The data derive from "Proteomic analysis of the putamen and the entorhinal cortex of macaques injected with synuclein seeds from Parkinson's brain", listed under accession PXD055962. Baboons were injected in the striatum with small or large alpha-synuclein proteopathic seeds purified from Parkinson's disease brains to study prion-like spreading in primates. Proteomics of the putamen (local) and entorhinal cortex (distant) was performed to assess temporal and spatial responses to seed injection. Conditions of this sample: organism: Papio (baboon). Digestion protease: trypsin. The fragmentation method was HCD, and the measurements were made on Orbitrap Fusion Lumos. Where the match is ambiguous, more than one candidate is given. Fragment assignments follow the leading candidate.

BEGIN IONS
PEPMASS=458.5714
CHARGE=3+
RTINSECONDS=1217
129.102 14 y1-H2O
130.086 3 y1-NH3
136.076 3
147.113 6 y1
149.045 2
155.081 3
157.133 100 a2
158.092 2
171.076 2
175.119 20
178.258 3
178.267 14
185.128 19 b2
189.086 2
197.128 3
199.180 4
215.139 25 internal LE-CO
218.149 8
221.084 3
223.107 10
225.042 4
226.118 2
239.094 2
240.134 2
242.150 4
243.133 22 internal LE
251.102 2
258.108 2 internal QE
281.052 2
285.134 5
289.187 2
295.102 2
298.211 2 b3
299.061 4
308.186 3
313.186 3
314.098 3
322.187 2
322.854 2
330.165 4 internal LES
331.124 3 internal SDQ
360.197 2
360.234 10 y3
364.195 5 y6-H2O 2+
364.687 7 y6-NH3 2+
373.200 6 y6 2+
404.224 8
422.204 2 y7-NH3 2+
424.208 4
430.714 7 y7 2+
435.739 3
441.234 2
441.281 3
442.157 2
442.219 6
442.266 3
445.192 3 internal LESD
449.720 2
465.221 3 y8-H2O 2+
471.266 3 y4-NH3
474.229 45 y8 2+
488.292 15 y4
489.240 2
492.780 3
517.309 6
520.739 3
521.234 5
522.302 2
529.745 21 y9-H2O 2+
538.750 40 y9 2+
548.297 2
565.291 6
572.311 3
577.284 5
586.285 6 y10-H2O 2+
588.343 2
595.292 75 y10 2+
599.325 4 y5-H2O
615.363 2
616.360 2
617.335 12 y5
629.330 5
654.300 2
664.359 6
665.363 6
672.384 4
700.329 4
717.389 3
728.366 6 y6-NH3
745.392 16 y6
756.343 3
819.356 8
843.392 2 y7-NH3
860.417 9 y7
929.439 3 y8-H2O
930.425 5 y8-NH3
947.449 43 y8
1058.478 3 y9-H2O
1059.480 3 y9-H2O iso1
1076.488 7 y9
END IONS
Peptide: AILESDQEQGRK 99%
PTMs: none
Calculated mass: 1372.6947 Da
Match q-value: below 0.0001
Measured neutral mass: 1372.692 Da
Residues whose order the peaks leave open: A1-I2, G10-R11